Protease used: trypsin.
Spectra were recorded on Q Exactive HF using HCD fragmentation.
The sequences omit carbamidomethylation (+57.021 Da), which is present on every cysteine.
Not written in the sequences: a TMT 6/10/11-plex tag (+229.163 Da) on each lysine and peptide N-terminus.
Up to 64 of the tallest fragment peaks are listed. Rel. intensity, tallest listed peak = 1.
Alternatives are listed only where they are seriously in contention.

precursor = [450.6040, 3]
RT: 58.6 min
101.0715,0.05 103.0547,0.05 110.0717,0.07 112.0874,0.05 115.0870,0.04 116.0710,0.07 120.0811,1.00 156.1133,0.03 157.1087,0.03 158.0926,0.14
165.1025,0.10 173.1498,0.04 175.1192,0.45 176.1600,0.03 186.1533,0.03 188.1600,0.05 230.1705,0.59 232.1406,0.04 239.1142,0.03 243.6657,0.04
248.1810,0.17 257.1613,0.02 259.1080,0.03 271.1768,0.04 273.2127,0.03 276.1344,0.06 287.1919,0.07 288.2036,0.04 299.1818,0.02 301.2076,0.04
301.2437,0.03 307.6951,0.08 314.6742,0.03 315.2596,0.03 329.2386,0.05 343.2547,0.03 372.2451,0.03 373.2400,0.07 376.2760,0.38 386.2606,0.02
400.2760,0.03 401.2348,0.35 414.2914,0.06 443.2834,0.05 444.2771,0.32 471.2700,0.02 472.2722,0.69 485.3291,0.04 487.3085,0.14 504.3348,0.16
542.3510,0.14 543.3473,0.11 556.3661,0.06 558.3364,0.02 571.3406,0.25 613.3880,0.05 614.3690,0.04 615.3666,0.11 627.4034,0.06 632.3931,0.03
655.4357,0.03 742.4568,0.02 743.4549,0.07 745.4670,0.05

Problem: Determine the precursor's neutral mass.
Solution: 1348.790 Da, found by subtracting 1.00728 from the m/z and multiplying the difference by 3.

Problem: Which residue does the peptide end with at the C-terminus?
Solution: Lysine, K.

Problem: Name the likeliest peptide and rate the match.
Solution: GNAVFQQK (0.99)

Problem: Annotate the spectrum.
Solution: imm. Q 101.0715, imm. F 120.0811, intact tag 230.1705, int FQ 276.1344, b1 287.1919, a2 373.2400, y1 376.2760, b2 401.2348, a3 444.2771, b3 472.2722, y2-NH3 487.3085, y2 504.3348, a4 543.3473, b4 571.3406, y3-NH3 615.3666, y3 632.3931